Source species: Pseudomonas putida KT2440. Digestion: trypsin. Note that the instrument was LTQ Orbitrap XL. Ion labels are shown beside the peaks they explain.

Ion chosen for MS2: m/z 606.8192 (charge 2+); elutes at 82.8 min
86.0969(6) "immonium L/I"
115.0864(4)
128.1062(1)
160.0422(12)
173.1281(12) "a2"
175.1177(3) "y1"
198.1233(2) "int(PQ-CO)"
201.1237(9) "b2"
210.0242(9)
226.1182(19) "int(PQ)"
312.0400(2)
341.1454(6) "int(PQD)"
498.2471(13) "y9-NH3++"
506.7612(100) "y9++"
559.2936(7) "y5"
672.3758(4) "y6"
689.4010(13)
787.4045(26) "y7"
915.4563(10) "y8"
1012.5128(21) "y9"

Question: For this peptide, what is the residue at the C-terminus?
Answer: Residue: arginine (R).

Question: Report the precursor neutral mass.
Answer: 1211.624 Da = 2 × (m/z − 1.00728).

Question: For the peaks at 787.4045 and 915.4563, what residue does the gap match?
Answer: Spacing 128.0518 -> glutamine (Q), residue mass 128.0586.

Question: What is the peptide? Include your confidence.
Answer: VTPQDIQNAAR (confidence 0.99)

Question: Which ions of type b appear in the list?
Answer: b2.

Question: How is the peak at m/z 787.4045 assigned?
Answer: It is y7 at m/z 787.4045: the last 7 residues (DIQNAAR), charge 1+.